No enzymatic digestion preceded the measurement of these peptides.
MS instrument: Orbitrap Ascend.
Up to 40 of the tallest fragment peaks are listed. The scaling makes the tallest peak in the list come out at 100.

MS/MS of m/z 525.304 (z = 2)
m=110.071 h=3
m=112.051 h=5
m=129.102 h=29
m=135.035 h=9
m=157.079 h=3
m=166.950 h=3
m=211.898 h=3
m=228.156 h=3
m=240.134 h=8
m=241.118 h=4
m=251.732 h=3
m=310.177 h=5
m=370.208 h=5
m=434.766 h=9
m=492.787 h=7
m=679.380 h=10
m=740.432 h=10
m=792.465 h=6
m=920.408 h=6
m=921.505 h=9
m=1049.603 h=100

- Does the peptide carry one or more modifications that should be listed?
  No modification to report.

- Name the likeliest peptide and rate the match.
  KELPSGKKY
Confidence: near certain

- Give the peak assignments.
  - 240.134: b2-H2O
- 241.118: b2-NH3
- 310.177: y2
- 370.208: int(PSGK)
- 434.766: b8²⁺
- 679.380: y6
- 740.432: b7
- 792.465: y7
- 921.505: y8
- 1049.603: precursor

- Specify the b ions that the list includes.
  b7 and b8.